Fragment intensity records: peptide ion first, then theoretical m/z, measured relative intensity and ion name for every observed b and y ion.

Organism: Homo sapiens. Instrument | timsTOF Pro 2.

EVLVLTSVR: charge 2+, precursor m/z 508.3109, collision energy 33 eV
229.118,38 [b2];
274.187,33 [y2];
342.202,29 [b3];
361.219,38 [y3];
441.271,11 [b4];
462.267,43 [y4];
575.351,100 [y5];
674.420,70 [y6];
742.435,15 [b7];
787.504,96 [y7];
886.572,17 [y8]

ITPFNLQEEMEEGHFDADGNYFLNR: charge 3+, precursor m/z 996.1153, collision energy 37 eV
549.314,47 [y4];
686.387,88 [b6];
712.378,43 [y5];
828.372,50 [b14 2+];
883.442,18 [y7];
892.387,38 [y15 2+];
943.488,50 [b8];
957.907,62 [y16 2+];
959.420,100 [b16 2+];
994.938,65 [b17 2+];
998.469,42 [y8];
1022.429,68 [y17 2+];
1052.452,85 [b18 2+];
1137.984,86 [b20 2+];
1150.979,32 [y19 2+];
1184.533,23 [y10];
1264.543,73 [y21 2+];
1386.603,8 [y23 2+]

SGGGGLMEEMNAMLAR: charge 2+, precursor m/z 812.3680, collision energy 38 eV
246.156,45 [y2];
316.125,61 [b5];
359.240,100 [y3];
429.209,46 [b6];
490.281,61 [y4];
560.250,95 [b7];
561.318,21 [y5];
675.361,52 [y6];
689.292,46 [b8];
806.401,31 [y7];
818.335,35 [b9];
935.444,63 [y8];
1064.486,62 [y9];
1195.527,35 [y10];
1265.496,44 [b13];
1308.611,45 [y11];
1422.654,19 [y13]

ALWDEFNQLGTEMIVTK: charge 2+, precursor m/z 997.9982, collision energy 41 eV
248.160,100 [y2];
347.229,92 [y3];
371.208,65 [b3];
460.313,53 [y4];
486.235,85 [b4];
821.444,38 [y7];
876.389,24 [b7];
878.465,9 [y8];
1004.447,86 [b8];
1119.608,23 [y10];
1174.553,24 [b10]

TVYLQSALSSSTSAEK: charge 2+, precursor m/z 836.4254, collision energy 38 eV
201.123,100 [b2];
276.155,77 [y2];
364.187,72 [b3];
434.225,50 [y4];
477.271,28 [b4];
605.329,48 [b5];
622.304,56 [y6];
796.368,50 [y8];
876.483,19 [b8];
909.452,22 [y9];
980.490,51 [y10];
1067.521,10 [y11];
1195.580,37 [y12];
1308.664,18 [y13];
1471.728,40 [y14]

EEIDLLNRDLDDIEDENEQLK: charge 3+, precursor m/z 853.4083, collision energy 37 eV
388.255,47 [y3];
487.203,80 [b4];
502.730,74 [y8 2+];
517.298,39 [y4];
549.775,83 [b9 2+];
559.272,65 [y9 2+];
600.288,80 [b5];
631.341,92 [y5];
663.830,73 [b11 2+];
721.344,94 [b12 2+];
760.384,43 [y6];
842.407,79 [b14 2+];
866.405,52 [y14 2+];
875.411,55 [y7];
923.427,31 [y15 2+];
979.969,100 [y16 2+];
983.516,26 [b8];
1004.453,59 [y8];
1036.511,34 [y17 2+];
1094.024,96 [y18 2+];
1098.543,89 [b9];
1150.566,32 [y19 2+];
1211.627,44 [b10];
1232.564,34 [y10];
1347.591,9 [y11];
1441.681,36 [b12]

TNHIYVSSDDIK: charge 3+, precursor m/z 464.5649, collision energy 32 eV
260.197,38 [y2];
353.157,100 [b3];
466.241,51 [b4];
490.251,39 [y4];
577.283,97 [y5];
629.304,7 [b5];
664.315,34 [y6];
763.383,59 [y7];
926.447,46 [y8]

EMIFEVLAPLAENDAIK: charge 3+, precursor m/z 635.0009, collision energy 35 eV
331.234,46 [y3];
374.174,100 [b3];
446.261,40 [y4];
485.764,64 [y9 2+];
521.243,51 [b4];
560.304,43 [y5];
650.285,18 [b5];
689.346,49 [y6];
749.354,28 [b6];
760.384,44 [y7];
873.468,29 [y8];
970.520,51 [y9];
1041.557,26 [y10];
1382.753,47 [y13]

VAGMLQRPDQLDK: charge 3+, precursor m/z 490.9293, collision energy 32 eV
262.140,77 [y2];
375.224,74 [y3];
622.327,100 [y10 2+];
650.838,56 [y11 2+];
686.356,28 [y12 2+];
715.362,40 [y6];
756.419,43 [b7];
871.463,44 [y7];
999.522,90 [y8];
1112.606,41 [y9]